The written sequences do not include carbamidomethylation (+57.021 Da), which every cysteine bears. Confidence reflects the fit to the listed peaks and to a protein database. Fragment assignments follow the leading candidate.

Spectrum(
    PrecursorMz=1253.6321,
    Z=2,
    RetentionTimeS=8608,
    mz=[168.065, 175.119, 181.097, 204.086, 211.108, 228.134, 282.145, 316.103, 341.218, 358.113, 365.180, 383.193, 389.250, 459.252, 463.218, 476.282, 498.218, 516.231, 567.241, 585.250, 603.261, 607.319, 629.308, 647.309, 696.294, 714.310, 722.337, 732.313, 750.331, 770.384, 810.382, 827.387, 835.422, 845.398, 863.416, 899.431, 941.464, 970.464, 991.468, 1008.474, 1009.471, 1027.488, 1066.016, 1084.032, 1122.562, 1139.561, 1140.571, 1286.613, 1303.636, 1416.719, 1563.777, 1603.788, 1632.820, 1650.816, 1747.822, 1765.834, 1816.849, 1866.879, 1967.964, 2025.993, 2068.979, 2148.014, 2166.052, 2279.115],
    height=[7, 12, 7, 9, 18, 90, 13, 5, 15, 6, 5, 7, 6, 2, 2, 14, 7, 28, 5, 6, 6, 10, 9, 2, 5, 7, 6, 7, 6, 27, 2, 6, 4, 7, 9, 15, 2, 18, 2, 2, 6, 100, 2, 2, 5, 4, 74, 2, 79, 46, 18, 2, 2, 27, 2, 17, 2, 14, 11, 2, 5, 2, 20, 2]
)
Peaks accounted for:
175.119,y1 +R
389.250,y3 +TI
476.282,y4 +S
607.319,y5 +M
770.384,y6 +Y
899.431,y7 +E
970.464,y8 +A
1027.488,y9 +G
1140.571,y10 +L
1303.636,y11 +Y
1416.719,y12 +L
1563.777,y13 +F
1650.816,y14 +S
1765.834,y15 +D
1866.879,y16 +T
2068.979,y18 +TT
2166.052,y19 +P
2279.115,y20 +L
228.134,b2 +VQ
341.218,b3 +L
459.252,y4-NH3
1009.471,y9-H2O
1122.562,y10-H2O
1286.613,y11-NH3
1632.820,y14-H2O
1747.822,y15-H2O
2148.014,y19-H2O
211.108,b2-NH3
463.218,int DSFL
516.231,int PTTTD
603.261,int PTTTDS
Putative IDs:
  VQLPTTTDSFLYLGAEYMSTIR - 0.99
Formula: C113H176N26O36S | Mass error: +1.4 ppm | Intensity explained: 79% | Bond coverage: 18 of 21 | Observed mass: 2505.250 Da | Cleavage: one end was not made by the enzyme | Stretches of unproven order: V1-Q2, T20-I21

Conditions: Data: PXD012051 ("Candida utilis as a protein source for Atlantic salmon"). The sample originates from Salmo salar. The sample: material: blood plasma. Digestion was done with trypsin. Data acquired on Q Exactive.